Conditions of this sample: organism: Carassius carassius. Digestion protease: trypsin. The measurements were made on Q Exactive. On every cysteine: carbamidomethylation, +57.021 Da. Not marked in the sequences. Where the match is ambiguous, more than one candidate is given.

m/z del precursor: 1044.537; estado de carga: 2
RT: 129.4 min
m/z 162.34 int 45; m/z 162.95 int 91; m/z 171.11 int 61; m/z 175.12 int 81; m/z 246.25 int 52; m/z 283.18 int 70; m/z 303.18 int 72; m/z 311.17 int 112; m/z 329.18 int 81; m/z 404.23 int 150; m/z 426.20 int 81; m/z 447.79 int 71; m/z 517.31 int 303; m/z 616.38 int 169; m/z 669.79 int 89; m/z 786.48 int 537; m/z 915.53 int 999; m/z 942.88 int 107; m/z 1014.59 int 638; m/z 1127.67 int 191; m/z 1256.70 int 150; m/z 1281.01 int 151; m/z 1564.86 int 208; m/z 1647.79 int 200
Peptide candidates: {"LGGTIDDCELVEGLVLTQR": "high"}
Share of listed intensity explained: 75%; Cleavages seen: 12 of 18
Matched peaks:
  171.11 b2
  175.12 y1
  303.18 y2
  311.17 b4-H2O
  329.18 b4
  404.23 y3
  517.31 y4
  616.38 y5
  786.48 y7
  915.53 y8
  1014.59 y9
  1127.67 y10
  1256.70 y11